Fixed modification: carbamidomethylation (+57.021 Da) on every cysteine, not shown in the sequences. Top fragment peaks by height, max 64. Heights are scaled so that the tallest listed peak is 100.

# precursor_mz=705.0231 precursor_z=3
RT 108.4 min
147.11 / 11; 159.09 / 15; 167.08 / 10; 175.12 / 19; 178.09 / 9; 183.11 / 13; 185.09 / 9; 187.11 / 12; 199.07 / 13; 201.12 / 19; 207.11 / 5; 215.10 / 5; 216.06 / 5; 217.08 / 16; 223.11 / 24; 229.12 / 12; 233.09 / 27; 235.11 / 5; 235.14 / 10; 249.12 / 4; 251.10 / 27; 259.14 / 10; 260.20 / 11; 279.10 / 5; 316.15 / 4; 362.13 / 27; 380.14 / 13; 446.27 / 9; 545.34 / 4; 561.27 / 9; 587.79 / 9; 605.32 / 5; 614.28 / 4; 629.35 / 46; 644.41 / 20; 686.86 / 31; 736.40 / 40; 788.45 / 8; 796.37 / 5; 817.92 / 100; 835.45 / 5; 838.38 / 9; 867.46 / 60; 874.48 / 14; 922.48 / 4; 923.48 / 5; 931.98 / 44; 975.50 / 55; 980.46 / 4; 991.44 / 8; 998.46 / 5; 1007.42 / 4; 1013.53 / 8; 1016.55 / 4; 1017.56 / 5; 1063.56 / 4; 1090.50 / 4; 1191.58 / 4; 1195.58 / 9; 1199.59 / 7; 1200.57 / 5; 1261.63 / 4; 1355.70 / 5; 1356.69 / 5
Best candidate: YSEVYVDNLRDDVVAVTR - 99%
Modifications: none
Elemental formula: C92H145N25O32
Calculated mass: 2112.0487 Da
Explained intensity: 73%
Bonds covered: 11 of 17
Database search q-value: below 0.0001
Protein's organism: Mytilus edulis
Observed mass: 2112.047 Da
Order not fixed by the main ion series: N8-D12, A15-T17
What each peak is: 175.12 (y1+); 446.27 (y4+); 545.34 (y5+); 644.41 (y6+); 629.35 (y11++); 686.86 (y12++); 736.40 (y13++); 817.92 (y14++); 867.46 (y15++); 931.98 (y16++); 975.50 (y17++); 251.10 (b2+); 380.14 (b3+); 259.14 (y2-NH3+); 1013.53 (y9-NH3+); 1355.70 (y12-NH3+); 233.09 (b2-H2O+); 362.13 (b3-H2O+); 223.11 (a2+); 183.11 (VT-H2O internal); 187.11 (VD-CO internal); 199.07 (SE-H2O internal); 201.12 (VT internal); 215.10 (VD internal); 217.08 (SE internal); 229.12 (EV internal); 316.15 (SEV internal); 1356.69 (y12-NH3+ M+1)

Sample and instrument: The sample was prepared from Mytilus edulis. Sample conditions: material: digestive gland mitochondria; extract: phosphoprotein enrichment; treatment: normoxic control. Protease used: trypsin. The data come from Q Exactive.